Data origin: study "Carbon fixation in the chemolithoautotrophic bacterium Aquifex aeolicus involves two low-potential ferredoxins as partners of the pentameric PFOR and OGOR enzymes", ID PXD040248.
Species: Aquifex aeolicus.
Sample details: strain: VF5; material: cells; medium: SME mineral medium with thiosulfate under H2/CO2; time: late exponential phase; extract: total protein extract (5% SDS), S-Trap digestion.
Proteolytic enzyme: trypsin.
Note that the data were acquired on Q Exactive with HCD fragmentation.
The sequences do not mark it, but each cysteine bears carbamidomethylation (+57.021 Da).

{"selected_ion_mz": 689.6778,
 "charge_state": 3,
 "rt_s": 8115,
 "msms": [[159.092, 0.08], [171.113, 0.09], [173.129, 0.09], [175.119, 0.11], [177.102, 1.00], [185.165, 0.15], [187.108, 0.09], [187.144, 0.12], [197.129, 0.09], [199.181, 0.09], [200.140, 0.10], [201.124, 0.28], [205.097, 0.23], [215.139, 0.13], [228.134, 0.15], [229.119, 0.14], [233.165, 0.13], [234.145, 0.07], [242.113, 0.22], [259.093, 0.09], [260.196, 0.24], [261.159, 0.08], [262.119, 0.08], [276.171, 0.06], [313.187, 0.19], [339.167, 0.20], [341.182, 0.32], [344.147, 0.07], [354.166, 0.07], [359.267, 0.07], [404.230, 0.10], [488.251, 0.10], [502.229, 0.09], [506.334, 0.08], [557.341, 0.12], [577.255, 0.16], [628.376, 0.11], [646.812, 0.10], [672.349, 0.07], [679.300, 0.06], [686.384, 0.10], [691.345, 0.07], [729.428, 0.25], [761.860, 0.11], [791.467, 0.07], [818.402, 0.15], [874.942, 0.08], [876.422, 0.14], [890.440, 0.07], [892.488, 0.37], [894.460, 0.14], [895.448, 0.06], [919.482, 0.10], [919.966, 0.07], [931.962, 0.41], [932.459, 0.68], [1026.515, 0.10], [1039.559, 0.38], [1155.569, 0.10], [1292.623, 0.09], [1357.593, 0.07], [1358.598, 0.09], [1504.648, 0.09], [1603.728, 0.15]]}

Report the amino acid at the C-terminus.
Lysine (K)

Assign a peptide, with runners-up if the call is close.
GFGGLLTEHEFEEDFVLK
Probability correct: 90%
Could also be: none close

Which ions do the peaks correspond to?
177.10: a2; 205.10: b2; 228.13: int. GGL; 260.20: y2; 262.12: b3; 359.27: y3; 506.33: y4; 646.81: y10²⁺; 761.86: y12²⁺; 818.40: y13²⁺; 874.94: y14²⁺; 931.96: y16²⁺; 932.46: y16²⁺ isotope; 1026.52: y8; 1155.57: y9; 1292.62: y10

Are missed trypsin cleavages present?
It has none.